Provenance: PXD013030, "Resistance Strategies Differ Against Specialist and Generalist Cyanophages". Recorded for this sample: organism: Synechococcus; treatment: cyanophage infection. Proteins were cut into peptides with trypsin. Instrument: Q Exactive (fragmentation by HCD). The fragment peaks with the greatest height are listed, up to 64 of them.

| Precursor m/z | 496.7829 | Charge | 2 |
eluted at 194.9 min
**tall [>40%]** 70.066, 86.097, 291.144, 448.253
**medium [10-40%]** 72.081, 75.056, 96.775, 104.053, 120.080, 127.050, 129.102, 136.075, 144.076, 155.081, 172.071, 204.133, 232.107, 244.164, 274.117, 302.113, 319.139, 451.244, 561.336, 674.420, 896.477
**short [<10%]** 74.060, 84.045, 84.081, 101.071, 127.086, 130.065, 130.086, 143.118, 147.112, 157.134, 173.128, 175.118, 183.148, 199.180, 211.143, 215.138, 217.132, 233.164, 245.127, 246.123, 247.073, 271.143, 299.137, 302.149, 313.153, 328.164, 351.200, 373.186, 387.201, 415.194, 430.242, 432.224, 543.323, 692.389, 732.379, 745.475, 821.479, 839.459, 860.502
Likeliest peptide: [+57.0215]-NFLLPFGK
Probability: 75%
Measured neutral mass: 991.551 Da
Fragment assignments:
imm(P): 70.066
imm(K-NH3): 84.081
imm(L/I): 86.097
imm(F): 120.080
y1-H2O: 129.102
y1-NH3: 130.086
a1: 144.076
y1: 147.112
b1: 172.071
internal LP-CO: 183.148
y2: 204.133
internal LP: 211.143
internal PF-CO: 217.132
internal PF: 245.127
a2: 291.144
b2-NH3: 302.113
internal PFG: 302.149
b2: 319.139
y3: 351.200
b3-NH3: 415.194
y4-H2O: 430.242
b3: 432.224
y4: 448.253
y5: 561.336
y6: 674.420